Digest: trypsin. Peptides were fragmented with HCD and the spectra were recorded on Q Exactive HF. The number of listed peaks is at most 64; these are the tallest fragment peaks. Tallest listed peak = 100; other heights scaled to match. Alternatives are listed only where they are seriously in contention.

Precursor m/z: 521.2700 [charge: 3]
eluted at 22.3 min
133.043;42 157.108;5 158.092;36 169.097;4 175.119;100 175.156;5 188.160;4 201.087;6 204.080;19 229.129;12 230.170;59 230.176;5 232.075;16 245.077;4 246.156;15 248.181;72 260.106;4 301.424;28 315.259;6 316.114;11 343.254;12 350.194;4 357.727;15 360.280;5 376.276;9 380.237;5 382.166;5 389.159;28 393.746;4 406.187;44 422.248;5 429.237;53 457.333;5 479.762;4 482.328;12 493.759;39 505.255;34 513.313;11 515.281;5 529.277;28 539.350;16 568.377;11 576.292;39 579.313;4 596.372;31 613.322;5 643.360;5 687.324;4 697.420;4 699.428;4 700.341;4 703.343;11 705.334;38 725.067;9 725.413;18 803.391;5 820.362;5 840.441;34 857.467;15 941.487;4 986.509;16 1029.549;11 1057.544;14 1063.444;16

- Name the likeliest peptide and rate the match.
  [+229.1629]-LRGGEDEAVC[+57.0215]AR
ID confidence: 0.99

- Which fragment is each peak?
  y1	175.119
y2	246.156
y3	406.187
y4	505.255
y5	576.292
y6	705.334
y7	820.362
y10	1063.444
b1	343.254
b6	857.467
b6++	429.237
b7	986.509
b7++	493.759
b8	1057.544
b8++	529.277
y1-H2O	157.108
y1-NH3	158.092
y2-NH3	229.129
y3-NH3	389.159
y6-H2O	687.324
b2-NH3	482.328
b3-NH3	539.350
b4-NH3	596.372
b5-NH3	725.413
b6-NH3	840.441
a1	315.259
a8	1029.549
int. EA	201.087
int. C[+57.0215]A-CO	204.080
int. C[+57.0215]A	232.075
int. ED	245.077
int. VC[+57.0215]	260.106
int. DEA	316.114
imm(C(cam))	133.043
tag ion	230.170

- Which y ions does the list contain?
  y1, y2, y3, y4, y5, y6, y7 and y10.

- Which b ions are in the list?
  b1, b6, b7 and b8.

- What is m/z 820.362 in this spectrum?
  The ion observed at m/z 820.362 is y7. It represents the last 7 residues (DEAVCAR), charge 1+.